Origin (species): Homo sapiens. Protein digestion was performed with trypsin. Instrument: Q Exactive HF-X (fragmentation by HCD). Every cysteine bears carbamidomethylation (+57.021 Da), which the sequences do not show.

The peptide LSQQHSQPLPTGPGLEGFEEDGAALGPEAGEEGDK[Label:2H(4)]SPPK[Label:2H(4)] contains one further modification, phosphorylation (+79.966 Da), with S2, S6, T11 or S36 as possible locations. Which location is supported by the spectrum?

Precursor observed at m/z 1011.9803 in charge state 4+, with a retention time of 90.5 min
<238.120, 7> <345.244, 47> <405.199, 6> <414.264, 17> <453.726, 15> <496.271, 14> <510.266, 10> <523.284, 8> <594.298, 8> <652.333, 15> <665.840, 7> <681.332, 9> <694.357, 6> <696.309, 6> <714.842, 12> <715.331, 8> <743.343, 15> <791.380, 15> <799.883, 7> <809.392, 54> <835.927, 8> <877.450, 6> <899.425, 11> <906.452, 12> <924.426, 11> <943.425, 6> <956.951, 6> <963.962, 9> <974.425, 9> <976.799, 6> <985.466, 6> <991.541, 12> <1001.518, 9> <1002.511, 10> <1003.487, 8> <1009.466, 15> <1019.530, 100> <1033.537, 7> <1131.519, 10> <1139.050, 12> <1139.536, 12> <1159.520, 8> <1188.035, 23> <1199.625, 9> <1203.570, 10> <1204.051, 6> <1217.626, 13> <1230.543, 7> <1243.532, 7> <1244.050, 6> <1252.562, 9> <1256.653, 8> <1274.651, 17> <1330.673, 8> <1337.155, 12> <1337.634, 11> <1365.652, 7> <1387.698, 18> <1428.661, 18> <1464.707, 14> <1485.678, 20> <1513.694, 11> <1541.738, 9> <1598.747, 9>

Localization to S36 is in line with y23(2+) at 1188.035, y13 at 1428.661 and y14 at 1485.678; localization to T11 is not. The ion evidence from b7 at 809.392, b9 at 1019.530 and y23(2+) at 1188.035 matches a modified S36 and not a modification on S6. On the basis of b7 at 809.392, b9 at 1019.530 and y23(2+) at 1188.035, the site that fits is S36, not S2. It is on S36, making the peptide LSQQHSQPLPTGPGLEGFEEDGAALGPEAGEEGDK[Label:2H(4)]S[Phospho]PPK[Label:2H(4)].

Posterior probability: 99%
Peak labels: y3 = 345.24; y10 = 1131.52; y13 = 1428.66; y13(2+) = 714.84; y14 = 1485.68; y14(2+) = 743.34; y15 = 1598.75; y15(2+) = 799.88; y18(2+) = 899.43; y19(2+) = 956.95; y22(2+) = 1159.52; y23(2+) = 1188.04; y24(2+) = 1252.56; y27(3+) = 924.43; y28(3+) = 943.43; y30(2+) = 1513.69; y30(3+) = 1009.47; b5 = 594.30; b6 = 681.33; b7 = 809.39; b7(2+) = 405.20; b8 = 906.45; b8(2+) = 453.73; b9 = 1019.53; b9(2+) = 510.27; b11 = 1217.63; b12 = 1274.65; b16(2+) = 835.93; b19(2+) = 1002.51; y4-98 = 414.26; y10-98 = 1033.54; y13-98 = 1330.67; y13-98(2+) = 665.84; y14-98 = 1387.70; y14-98(2+) = 694.36; y23-98(2+) = 1139.05; y24-98(2+) = 1203.57; y24-18(2+) = 1243.53; y24-17(2+) = 1244.05; y27-98(2+) = 1337.16; y28-98(2+) = 1365.65; y30-98(2+) = 1464.71; b7-18 = 791.38; b9-18 = 1001.52; b11-18 = 1199.63; b12-18 = 1256.65; b31-18(2+) = 1541.74